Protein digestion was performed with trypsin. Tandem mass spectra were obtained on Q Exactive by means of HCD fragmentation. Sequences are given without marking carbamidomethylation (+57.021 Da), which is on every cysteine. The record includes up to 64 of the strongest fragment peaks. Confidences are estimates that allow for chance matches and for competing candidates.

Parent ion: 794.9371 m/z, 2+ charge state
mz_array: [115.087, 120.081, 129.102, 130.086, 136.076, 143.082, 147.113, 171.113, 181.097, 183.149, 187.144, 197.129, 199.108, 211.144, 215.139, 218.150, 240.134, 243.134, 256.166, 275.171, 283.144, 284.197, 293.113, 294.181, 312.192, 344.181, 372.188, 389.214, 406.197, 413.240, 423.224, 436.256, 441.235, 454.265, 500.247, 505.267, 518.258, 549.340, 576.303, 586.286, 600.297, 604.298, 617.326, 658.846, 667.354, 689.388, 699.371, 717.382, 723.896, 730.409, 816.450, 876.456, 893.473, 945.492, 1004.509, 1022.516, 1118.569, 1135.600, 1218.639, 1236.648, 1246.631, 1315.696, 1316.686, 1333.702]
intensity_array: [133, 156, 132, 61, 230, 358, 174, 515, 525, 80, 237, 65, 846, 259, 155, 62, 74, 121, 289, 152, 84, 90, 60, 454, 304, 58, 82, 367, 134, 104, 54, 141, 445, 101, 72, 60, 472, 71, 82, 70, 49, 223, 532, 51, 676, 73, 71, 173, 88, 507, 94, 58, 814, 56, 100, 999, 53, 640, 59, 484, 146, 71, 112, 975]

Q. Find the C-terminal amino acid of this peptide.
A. Lysine, i.e. K.

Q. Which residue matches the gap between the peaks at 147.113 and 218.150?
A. Here the gap is 71.037, a match for alanine (A) with its residue mass of 71.037.

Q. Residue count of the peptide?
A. Its length is 15 residues.

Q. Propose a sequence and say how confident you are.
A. AALPTIEYLVENGAK, 99%

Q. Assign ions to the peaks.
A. y9 at 1022.52, y12 at 1333.70, internal-PT at 199.11, y8 at 893.47, y12++ at 667.35, y10 at 1135.60, y6 at 617.33, internal-PT-H2O at 181.10, internal-PT-CO at 171.11, y7 at 730.41, y11 at 1236.65, y5 at 518.26, internal-LPT-H2O at 294.18, internal-PTIE at 441.24, y4 at 389.21, b2 at 143.08, internal-LPT at 312.19, b3 at 256.17, internal-LP at 211.14, internal-TI-CO at 187.14, immonium Y at 136.08, internal-PTIEY at 604.30, y1 at 147.11, internal-PTIEYL at 717.38, internal-TI at 215.14, y3 at 275.17, b5-H2O at 436.26, internal-IEY at 406.20, a2 at 115.09, y1-H2O at 129.10, internal-IE at 243.13, y12-NH3 at 1316.69, b5 at 454.27, y9-H2O at 1004.51, y13++ at 723.90, y4-NH3 at 372.19, internal-LP-CO at 183.15, y5-H2O at 500.25, y12-H2O at 1315.70, b6-H2O at 549.34, internal-TI-H2O at 197.13, y2 at 218.15, y1-NH3 at 130.09, internal-EYLV at 505.27, internal-EY at 293.11, y11-H2O at 1218.64, internal-TIE at 344.18, y10-NH3 at 1118.57, y12-NH3++ at 658.85, y6-NH3 at 600.30